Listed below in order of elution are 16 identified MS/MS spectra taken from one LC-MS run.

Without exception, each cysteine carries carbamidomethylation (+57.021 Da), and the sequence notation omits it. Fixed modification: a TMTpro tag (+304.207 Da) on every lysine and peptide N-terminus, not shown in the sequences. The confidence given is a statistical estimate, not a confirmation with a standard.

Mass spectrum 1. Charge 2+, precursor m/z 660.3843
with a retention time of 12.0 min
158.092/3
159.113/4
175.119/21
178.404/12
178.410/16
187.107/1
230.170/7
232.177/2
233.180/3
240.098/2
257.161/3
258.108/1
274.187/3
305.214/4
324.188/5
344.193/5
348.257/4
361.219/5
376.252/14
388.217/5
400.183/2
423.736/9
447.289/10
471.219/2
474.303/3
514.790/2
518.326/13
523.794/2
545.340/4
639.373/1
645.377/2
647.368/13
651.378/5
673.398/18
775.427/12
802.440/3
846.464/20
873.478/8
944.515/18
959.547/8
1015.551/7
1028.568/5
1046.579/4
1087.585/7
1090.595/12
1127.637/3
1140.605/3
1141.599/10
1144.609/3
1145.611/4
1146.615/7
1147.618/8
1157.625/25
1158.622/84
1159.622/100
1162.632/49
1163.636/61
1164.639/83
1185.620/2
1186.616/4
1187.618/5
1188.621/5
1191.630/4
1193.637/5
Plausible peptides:
- AAAEQAISVR [very high]
Bonds covered: 9 of 9; Source protein: Exosome complex component 10 (EXOSC10, Q01780); Organism: Homo sapiens
Fragment annotation:
y1-NH3 158.09
y1 175.12
y2-NH3 257.16
y2 274.19
tag ion 305.21
y3-NH3 344.19
a1 348.26
y3 361.22
b1 376.25
internal AAEQ 400.18
b2 447.29
y4 474.30
b3 518.33
y5 545.34
b4 647.37
precursor-H2O 2+ 651.38
y6 673.40
b5 775.43
y7 802.44
b6 846.46
y8 873.48
y9 944.52
b7 959.55
b8-H2O 1028.57
b8 1046.58
b9-H2O 1127.64

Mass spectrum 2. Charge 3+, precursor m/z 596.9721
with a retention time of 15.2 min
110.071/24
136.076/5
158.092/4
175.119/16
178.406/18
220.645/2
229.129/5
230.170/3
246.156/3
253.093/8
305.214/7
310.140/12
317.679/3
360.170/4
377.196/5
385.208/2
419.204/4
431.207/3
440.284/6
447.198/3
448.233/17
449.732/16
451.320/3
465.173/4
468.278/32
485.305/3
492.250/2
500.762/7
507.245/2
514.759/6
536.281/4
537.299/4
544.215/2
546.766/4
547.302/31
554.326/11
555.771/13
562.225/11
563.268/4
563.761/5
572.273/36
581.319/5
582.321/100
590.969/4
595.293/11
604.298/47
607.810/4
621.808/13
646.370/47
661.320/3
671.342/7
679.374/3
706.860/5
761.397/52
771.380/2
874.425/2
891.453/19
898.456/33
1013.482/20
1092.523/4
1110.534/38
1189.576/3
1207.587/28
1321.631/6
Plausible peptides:
- YNPPDHDVVAMAR [very high]
Bonds covered: 12 of 12; Source protein: Bromodomain-containing protein 2 (BRD2, P25440); Organism: Homo sapiens
Fragment annotation:
immonium H 110.07
immonium Y 136.08
y1-NH3 158.09
y1 175.12
y2-NH3 229.13
y2 246.16
internal DH 253.09
tag ion 305.21
internal PPD 310.14
y3-NH3 360.17
y3 377.20
internal DVVA 385.21
y4-NH3 431.21
a1 440.28
internal PPDH 447.20
y4 448.23
y8 2+ 449.73
internal PDHD 465.17
b1 468.28
y9 2+ 507.25
b6 2+ 514.76
y10-H2O 2+ 546.77
y5 547.30
a2 554.33
y10 2+ 555.77
internal PPDHD 562.23
b7-H2O 2+ 563.27
b7-NH3 2+ 563.76
b7 2+ 572.27
b2 582.32
precursor-H2O 3+ 590.97
y11-H2O 2+ 595.29
y11 2+ 604.30
b8 2+ 621.81
y6 646.37
y12 2+ 661.32
b9 2+ 671.34
b3 679.37
b10 2+ 706.86
y7 761.40
b5-NH3 874.43
b5 891.45
y8 898.46
y9 1013.48
y10-H2O 1092.52
y10 1110.53
y11-H2O 1189.58
y11 1207.59
y12 1321.63

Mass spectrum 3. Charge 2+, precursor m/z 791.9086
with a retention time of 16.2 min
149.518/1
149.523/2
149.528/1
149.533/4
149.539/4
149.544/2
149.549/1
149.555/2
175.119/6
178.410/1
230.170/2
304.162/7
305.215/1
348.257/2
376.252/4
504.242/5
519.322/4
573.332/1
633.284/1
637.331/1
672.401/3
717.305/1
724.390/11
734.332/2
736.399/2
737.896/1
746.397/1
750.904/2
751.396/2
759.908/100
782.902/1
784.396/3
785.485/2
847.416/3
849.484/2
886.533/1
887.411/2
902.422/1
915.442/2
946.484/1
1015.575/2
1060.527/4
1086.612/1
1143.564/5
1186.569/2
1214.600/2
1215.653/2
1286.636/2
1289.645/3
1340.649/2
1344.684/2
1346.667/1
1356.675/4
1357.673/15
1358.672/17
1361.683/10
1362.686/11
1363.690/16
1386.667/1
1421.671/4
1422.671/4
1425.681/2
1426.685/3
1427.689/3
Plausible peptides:
- AM[Oxidation]NVLTEAEER [high]
Bonds covered: 9 of 10; Source protein: Structural maintenance of chromosomes protein 2 (SMC2, O95347); Organism: Homo sapiens
Fragment annotation:
y1 175.12
y2 304.16
tag ion 305.22
a1 348.26
b1 376.25
y4 504.24
b3-CH4SO 573.33
y5 633.28
b3 637.33
b4-CH4SO 672.40
y6-NH3 717.31
y6 734.33
b4 736.40
precursor-CH4SO 2+ 759.91
precursor-H2O 2+ 782.90
b5-CH4SO 785.49
y7 847.42
b5 849.48
b6-CH4SO 886.53
y8 946.48
b7-CH4SO 1015.58
y9 1060.53
b8-CH4SO 1086.61
y10-CH4SO 1143.56
b9-CH4SO 1215.65

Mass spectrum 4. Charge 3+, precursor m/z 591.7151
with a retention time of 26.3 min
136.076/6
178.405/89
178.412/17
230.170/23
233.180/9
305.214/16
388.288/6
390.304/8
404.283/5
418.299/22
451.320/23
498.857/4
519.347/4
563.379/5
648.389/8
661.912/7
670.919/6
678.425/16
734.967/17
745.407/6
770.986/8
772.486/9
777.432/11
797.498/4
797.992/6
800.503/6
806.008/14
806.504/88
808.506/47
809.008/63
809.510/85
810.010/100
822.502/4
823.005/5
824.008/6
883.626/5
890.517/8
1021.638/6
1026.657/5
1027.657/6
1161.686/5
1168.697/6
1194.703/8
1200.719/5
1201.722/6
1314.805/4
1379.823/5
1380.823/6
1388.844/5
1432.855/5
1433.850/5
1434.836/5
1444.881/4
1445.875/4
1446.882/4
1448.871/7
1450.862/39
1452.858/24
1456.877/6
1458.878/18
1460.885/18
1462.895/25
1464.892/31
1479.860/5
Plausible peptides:
- LTEELKK [high]
Bonds covered: 6 of 6
Fragment annotation:
tag ion 305.21
a1 390.30
b1 418.30
y1 451.32
y3 2+ 498.86
b2 519.35
y4 2+ 563.38
b3 648.39
b6 2+ 661.91
y6 2+ 678.43
b4 777.43
y2 883.63
b5 890.52

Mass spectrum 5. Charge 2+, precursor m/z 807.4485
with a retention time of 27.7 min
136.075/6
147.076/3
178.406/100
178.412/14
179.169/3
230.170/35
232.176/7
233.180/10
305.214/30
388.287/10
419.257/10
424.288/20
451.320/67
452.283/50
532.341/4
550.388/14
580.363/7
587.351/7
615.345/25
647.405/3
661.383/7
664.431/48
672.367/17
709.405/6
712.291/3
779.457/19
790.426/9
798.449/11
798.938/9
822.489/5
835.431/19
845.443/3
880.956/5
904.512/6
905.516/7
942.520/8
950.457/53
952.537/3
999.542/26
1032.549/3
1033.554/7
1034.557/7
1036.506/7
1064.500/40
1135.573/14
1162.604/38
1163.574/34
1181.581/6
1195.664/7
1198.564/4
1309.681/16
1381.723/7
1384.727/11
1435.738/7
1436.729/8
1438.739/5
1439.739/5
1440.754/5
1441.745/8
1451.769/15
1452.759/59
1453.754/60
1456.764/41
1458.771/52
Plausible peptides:
- FYGYDNVK [very high]
Bonds covered: 7 of 7; Source protein: Cell division cycle-associated 7-like protein (CDCA7L, Q96GN5); Organism: Homo sapiens
Fragment annotation:
immonium Y 136.08
tag ion 305.21
a1 424.29
y1 451.32
b1 452.28
y2 550.39
a2 587.35
b2 615.35
y3-NH3 647.41
y3 664.43
b3 672.37
y4 779.46
precursor-NH3 2+ 798.94
b4 835.43
y5 942.52
b5 950.46
y6 999.54
a6 1036.51
b6 1064.50
a7 1135.57
y7 1162.60
b7 1163.57
Likely interfering peptide: NLEELEEK, 2+, precursor 806.46. Ions: b2 532.34, y2 580.36, b3 661.38, y3 709.41, b4 790.43, y4 822.49, b6 1032.55

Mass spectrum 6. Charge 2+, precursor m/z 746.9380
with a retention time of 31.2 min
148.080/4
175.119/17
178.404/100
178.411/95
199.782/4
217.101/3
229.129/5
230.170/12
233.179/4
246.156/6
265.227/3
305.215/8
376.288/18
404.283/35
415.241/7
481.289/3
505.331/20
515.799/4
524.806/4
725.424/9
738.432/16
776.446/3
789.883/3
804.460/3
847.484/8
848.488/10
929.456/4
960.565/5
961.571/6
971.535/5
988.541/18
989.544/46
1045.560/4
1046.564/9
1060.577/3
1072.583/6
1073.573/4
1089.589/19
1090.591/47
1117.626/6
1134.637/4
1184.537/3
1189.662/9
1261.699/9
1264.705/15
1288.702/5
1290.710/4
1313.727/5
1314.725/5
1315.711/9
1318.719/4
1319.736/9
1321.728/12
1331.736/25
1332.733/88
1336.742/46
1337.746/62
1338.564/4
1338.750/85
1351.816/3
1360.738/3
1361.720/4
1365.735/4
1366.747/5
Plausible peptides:
- VTPSSAISSIAR [very high]
Bonds covered: 9 of 11; Source protein: Enhancer of polycomb homolog 2 (EPC2, Q52LR7); Organism: Homo sapiens
Fragment annotation:
y1 175.12
y2-NH3 229.13
y2 246.16
tag ion 305.22
a1 376.29
b1 404.28
b2 505.33
b5 776.45
y8 804.46
b6 847.48
b7 960.57
b7 13C 961.57
y10 988.54
y11 1089.59
b9 1134.64

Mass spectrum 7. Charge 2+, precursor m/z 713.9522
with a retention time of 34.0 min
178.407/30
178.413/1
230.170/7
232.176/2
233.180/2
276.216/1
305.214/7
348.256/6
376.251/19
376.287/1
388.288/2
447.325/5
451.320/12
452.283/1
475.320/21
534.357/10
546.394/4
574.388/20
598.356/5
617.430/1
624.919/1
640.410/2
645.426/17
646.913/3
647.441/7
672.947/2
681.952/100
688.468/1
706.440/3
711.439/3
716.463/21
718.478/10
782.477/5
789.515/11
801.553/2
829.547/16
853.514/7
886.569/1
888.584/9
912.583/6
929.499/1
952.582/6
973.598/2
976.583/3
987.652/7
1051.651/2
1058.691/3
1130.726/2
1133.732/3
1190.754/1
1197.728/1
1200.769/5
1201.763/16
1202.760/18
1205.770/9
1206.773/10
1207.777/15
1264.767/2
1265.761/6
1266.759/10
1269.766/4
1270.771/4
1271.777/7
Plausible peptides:
- AVVAALM[Oxidation]K [very high]
Bonds covered: 7 of 7; Source protein: Signal recognition particle receptor subunit alpha (SRPRA, P08240); Organism: Homo sapiens
Fragment annotation:
tag ion 305.21
a1 348.26
b1 376.25
a2 447.33
y1 451.32
b2 475.32
y2-CH4SO 534.36
a3 546.39
b3 574.39
y2 598.36
a4 617.43
b4 645.43
y3-CH4SO 647.44
precursor-CH4SO 2+ 681.95
a5 688.47
y3 711.44
b5 716.46
y4-CH4SO 718.48
y4 782.48
y5-CH4SO 789.52
a6 801.55
b6 829.55
y5 853.51
y6-CH4SO 888.58
b7-CH4SO 912.58
y6 952.58
b7 976.58
y7-CH4SO 987.65
y7 1051.65

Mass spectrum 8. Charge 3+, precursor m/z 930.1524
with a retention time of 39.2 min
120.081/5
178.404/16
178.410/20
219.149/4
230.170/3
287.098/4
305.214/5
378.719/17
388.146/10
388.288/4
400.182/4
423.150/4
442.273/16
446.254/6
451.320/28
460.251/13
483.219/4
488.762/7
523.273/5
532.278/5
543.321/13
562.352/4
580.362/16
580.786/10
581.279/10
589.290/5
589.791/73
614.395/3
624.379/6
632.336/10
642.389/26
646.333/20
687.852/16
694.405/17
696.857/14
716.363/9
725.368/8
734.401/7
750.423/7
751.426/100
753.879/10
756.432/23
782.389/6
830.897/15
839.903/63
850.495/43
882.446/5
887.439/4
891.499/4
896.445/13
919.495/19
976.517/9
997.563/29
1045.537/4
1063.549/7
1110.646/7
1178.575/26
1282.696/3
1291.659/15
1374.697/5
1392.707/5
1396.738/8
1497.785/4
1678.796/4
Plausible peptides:
- HTVNYGSDLTGGGDLFVGNEK [very high]
Bonds covered: 20 of 20; Source protein: Keratin, type I cytoskeletal 20 (KRT20, P35900); Organism: Homo sapiens
Fragment annotation:
immonium F 120.08
internal GGGD 287.10
tag ion 305.21
b4 2+ 378.72
internal VGNE 400.18
internal YGSD 423.15
b1 442.27
y1 451.32
b5 2+ 460.25
b6 2+ 488.76
b7-H2O 2+ 523.27
b7 2+ 532.28
b2 543.32
y2-H2O 562.35
y2 580.36
b8-H2O 2+ 580.79
b8-NH3 2+ 581.28
b8 2+ 589.79
a3 614.40
b3-H2O 624.38
b3 642.39
b9 2+ 646.33
b10-H2O 2+ 687.85
y3 694.41
b10 2+ 696.86
b11-H2O 2+ 716.36
b11 2+ 725.37
y4-NH3 734.40
y4 751.43
b12 2+ 753.88
b4 756.43
b13 2+ 782.39
b14-H2O 2+ 830.90
b14 2+ 839.90
y5 850.50
b15-H2O 2+ 887.44
a5 891.50
b15 2+ 896.45
b5 919.50
b6 976.52
y6 997.56
b7-H2O 1045.54
b7 1063.55
y7 1110.65
b8 1178.58
y9 1282.70
b9 1291.66
b10-H2O 1374.70
b10 1392.71
y11 1396.74
y12 1497.79
b14 1678.80

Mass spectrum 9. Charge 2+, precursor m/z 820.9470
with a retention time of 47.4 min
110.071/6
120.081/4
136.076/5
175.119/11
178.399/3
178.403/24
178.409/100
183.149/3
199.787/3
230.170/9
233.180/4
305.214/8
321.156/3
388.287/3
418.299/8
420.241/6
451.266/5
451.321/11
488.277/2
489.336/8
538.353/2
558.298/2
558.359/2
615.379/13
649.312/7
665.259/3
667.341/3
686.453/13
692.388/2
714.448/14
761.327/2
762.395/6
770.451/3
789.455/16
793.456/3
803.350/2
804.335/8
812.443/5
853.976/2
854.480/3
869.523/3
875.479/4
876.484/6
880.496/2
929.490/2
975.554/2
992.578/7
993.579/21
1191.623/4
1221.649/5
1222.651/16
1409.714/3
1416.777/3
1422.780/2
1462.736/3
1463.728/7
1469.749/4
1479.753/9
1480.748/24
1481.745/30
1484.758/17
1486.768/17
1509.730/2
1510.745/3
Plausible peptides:
- DNDLLVSELYR [high]
Bonds covered: 7 of 10; Source protein: SH3KBP1-binding protein 1 (SHKBP1, Q8TBC3); Organism: Homo sapiens
Fragment annotation:
immonium Y 136.08
y1 175.12
tag ion 305.21
y2-NH3 321.16
b1 420.24
y3 451.27
y8-NH3 2+ 488.28
b3 649.31
y5 667.34
b4 762.40
b5 875.48
y8-NH3 975.55
y8 992.58
y10 1221.65

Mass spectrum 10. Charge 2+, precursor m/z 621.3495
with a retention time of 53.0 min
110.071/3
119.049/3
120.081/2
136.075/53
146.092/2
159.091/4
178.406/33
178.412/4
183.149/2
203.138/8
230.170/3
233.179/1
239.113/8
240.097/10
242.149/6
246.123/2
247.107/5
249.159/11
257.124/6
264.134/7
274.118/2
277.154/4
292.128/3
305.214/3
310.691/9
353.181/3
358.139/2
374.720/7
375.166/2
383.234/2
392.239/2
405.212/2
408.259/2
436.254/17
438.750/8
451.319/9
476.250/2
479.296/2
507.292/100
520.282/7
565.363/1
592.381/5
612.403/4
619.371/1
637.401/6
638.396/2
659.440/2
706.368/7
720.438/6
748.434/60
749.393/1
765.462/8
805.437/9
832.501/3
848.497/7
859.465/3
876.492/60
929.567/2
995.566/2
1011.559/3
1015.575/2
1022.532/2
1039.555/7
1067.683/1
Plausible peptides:
- MALQQYLA [high]
Bonds covered: 5 of 7; Source protein: Armadillo repeat-containing protein 8 (ARMC8, Q8IUR7); Organism: Homo sapiens
Fragment annotation:
immonium Y 136.08
y2 203.14
internal LQ 242.15
internal YL-CO 249.16
internal QQ 257.12
internal QY-CO 264.13
internal YL 277.15
internal QY 292.13
tag ion 305.21
internal QYL 405.21
a1 408.26
b1 436.25
y4-H2O 476.25
a2 479.30
b2 507.29
a3 592.38
a4 720.44
b4 748.43
a5 848.50
b5-NH3 859.47
b5 876.49
a6 1011.56
b6-NH3 1022.53
b6 1039.56

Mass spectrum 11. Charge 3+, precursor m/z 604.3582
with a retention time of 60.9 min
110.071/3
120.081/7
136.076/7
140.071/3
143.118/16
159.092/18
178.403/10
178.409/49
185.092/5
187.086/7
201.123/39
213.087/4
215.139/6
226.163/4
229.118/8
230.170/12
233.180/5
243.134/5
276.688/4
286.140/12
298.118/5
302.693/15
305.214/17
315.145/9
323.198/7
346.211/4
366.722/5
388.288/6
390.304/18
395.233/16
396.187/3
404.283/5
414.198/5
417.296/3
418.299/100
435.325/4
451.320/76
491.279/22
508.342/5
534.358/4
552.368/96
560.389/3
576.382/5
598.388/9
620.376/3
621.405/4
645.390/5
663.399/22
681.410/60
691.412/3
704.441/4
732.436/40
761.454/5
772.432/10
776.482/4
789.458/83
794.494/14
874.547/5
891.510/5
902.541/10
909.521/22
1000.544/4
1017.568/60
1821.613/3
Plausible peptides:
- IWQGIDIETK [very high]
Bonds covered: 8 of 9; Source protein: Calcineurin B homologous protein 3 (TESC, Q96BS2); Organism: Homo sapiens
Fragment annotation:
immonium W 159.09
internal ID-CO 201.12
internal IE-CO 215.14
y1 2+ 226.16
internal ID 229.12
internal IE 243.13
y2 2+ 276.69
internal GID 286.14
tag ion 305.21
internal WQ 315.15
a1 390.30
internal QGID 414.20
b1 418.30
y1 451.32
y2-H2O 534.36
y2 552.37
a2 576.38
y3-H2O 663.40
y3 681.41
a3 704.44
b3 732.44
b4-NH3 772.43
y4-H2O 776.48
b4 789.46
y4 794.49
a5 874.55
y5-H2O 891.51
b5 902.54
y5 909.52
b6-NH3 1000.54
b6 1017.57

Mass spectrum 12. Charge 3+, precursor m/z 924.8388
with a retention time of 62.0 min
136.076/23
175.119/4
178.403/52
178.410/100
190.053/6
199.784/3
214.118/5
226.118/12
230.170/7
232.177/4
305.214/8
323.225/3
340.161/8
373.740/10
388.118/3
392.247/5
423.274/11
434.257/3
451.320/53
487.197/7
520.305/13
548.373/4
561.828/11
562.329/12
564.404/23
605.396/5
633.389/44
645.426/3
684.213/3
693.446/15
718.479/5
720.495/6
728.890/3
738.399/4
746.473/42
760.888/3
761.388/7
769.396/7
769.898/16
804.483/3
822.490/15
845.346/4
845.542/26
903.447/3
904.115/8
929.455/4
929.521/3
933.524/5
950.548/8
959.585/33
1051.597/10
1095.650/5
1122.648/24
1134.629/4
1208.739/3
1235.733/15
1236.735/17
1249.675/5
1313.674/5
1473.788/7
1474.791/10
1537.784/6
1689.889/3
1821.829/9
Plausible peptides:
- TNLIVNYLPQNM[Oxidation]TQEELK [very high]
Bonds covered: 13 of 17; Source protein: ELAV-like protein 2 (ELAVL2, Q12926); Organism: Homo sapiens
Fragment annotation:
immonium Y 136.08
internal VN 214.12
internal PQ 226.12
tag ion 305.21
internal PQN 340.16
y1 451.32
internal PQNM[Oxidation] 487.20
b2 520.31
y2 564.40
a3 605.40
b3 633.39
y3 693.45
a4 718.48
b4 746.47
y10-NH3 2+ 760.89
y10 2+ 769.40
y4-H2O 804.48
y4 822.49
b5 845.54
y5-NH3 933.52
y5 950.55
b6 959.59
y6 1051.60
b7 1122.65
y7-CH4SO 1134.63
b8 1235.73
b8 13C 1236.74
y10-CH4SO 1473.79
y10-CH4SO 13C 1474.79
y10 1537.78

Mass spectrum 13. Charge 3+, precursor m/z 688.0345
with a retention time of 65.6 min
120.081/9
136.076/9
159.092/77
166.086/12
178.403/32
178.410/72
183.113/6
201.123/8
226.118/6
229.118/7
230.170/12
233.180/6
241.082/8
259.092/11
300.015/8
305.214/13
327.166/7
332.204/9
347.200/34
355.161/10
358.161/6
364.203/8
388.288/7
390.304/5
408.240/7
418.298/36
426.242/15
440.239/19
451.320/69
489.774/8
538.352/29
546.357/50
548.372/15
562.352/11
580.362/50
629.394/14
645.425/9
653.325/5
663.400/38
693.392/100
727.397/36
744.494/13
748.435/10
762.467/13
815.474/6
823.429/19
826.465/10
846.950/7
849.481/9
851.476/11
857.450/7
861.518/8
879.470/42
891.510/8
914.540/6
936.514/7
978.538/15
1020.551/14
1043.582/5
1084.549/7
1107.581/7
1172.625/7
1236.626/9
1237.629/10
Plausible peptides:
- LQM[Oxidation]WVEEVM[Oxidation]EK [very high]
Bonds covered: 10 of 10; Source protein: Prenylcysteine oxidase 1-like (PCYOX1L, Q8NBM8); Organism: Homo sapiens
Fragment annotation:
immonium W 159.09
internal VE-CO 201.12
internal VE 229.12
internal EE-H2O 241.08
internal EE 259.09
tag ion 305.21
y3-CH4SO 2+ 332.20
internal VEE 358.16
y3 2+ 364.20
a1 390.30
b1 418.30
y1 451.32
b2 546.36
y2-H2O 562.35
y2 580.36
b3-CH4SO 629.39
y3-CH4SO 663.40
b3 693.39
y3 727.40
y4-CH4SO 762.47
b4-CH4SO 815.47
y4 826.47
a4 851.48
b4 879.47
y5-CH4SO 891.51
b5-CH4SO 914.54
b5 978.54
y6-CH4SO 1020.55
b6-CH4SO 1043.58
y6 1084.55
b6 1107.58
b7-CH4SO 1172.63
b7 1236.63
b7 13C 1237.63

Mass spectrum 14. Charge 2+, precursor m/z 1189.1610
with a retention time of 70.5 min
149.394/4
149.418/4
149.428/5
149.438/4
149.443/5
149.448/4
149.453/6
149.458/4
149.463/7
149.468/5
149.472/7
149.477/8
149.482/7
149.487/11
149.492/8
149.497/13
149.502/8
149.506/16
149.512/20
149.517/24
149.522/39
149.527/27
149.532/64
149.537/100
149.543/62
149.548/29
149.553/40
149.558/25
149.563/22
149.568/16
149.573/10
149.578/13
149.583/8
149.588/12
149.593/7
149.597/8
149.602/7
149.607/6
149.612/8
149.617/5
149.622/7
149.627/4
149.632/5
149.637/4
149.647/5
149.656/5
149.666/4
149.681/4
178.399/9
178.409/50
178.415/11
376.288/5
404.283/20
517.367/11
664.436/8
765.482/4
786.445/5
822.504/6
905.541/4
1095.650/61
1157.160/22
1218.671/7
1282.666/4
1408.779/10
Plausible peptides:
- VIFTGM[Oxidation]PTDPLVGEQVVVR [high]
Bonds covered: 8 of 18; Source protein: Myotubularin-related protein 5 (SBF1, O95248); Organism: Homo sapiens
Fragment annotation:
a1 376.29
b1 404.28
b2 517.37
b3 664.44
b4 765.48
y7 786.45
b5 822.50
b6-CH4SO 905.54
y10 1095.65
precursor-CH4SO 2+ 1157.16
b9-CH4SO 1218.67
b9 1282.67
y13 1408.78

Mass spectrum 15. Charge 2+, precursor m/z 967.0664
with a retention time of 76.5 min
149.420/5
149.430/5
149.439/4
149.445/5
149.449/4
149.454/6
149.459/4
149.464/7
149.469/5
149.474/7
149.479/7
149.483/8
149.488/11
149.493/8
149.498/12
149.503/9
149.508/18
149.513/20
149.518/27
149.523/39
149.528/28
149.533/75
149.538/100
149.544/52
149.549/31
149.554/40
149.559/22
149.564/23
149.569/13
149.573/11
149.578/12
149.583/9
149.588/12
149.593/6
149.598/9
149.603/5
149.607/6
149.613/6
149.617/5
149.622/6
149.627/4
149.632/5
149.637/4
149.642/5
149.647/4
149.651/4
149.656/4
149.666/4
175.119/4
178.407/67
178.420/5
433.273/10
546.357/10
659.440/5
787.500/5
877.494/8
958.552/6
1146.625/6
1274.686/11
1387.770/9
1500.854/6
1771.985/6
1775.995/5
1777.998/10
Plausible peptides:
- QLLQATVVLCQSLR [high]
Bonds covered: 5 of 13; Source protein: SEC14 domain and spectrin repeat-containing protein 1 (SESTD1, Q86VW0); Organism: Homo sapiens
Fragment annotation:
y1 175.12
b1 433.27
b2 546.36
b3 659.44
b4 787.50
precursor-NH3 2+ 958.55
y10 1146.63
y11 1274.69
y12 1387.77
y13 1500.85

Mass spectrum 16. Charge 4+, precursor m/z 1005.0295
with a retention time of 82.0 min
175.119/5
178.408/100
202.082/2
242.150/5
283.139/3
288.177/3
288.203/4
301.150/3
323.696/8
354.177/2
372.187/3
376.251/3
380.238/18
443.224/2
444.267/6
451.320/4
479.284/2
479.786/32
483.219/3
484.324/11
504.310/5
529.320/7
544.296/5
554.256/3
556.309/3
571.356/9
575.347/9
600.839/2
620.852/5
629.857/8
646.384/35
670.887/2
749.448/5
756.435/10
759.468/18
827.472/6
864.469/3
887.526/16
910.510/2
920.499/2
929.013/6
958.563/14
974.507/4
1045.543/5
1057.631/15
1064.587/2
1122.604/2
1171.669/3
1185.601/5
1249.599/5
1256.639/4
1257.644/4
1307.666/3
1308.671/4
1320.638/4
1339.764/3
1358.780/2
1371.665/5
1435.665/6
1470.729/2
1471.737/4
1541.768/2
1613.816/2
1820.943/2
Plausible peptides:
- AQAALQAVNSVQSGNLALAASAAAVDAGM[Oxidation]AM[Oxidation]AGQSPVLR [very high]
Bonds covered: 20 of 38; Source protein: Polypyrimidine tract-binding protein 1 (PTBP1, P26599); Organism: Homo sapiens
Fragment annotation:
y1 175.12
internal NS 202.08
internal LQ 242.15
internal VNS-H2O 283.14
y2 288.20
internal VNS 301.15
internal AVNS 372.19
b1 376.25
y4 484.32
b2 504.31
y5 571.36
b3 575.35
b4 646.38
y7 756.44
b5 759.47
y8 827.47
b6 887.53
y9-CH4SO 910.51
b7 958.56
y9 974.51
y10 1045.54
b8 1057.63
b9 1171.67
y25-H2O 2+ 1185.60
y12 1249.60
y13-CH4SO 1256.64
y13-CH4SO 13C 1257.64
y13 1320.64
b11-H2O 1339.76
y14-CH4SO 1371.67
y14 1435.67
y15-CH4SO 1470.73
y31-H2O 2+ 1471.74
y16-CH4SO 1541.77

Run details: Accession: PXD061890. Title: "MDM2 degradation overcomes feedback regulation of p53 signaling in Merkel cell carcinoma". The analysed material came from Homo sapiens. Proteolysis: trypsin. MS/MS on Orbitrap Fusion Lumos, fragmentation by HCD.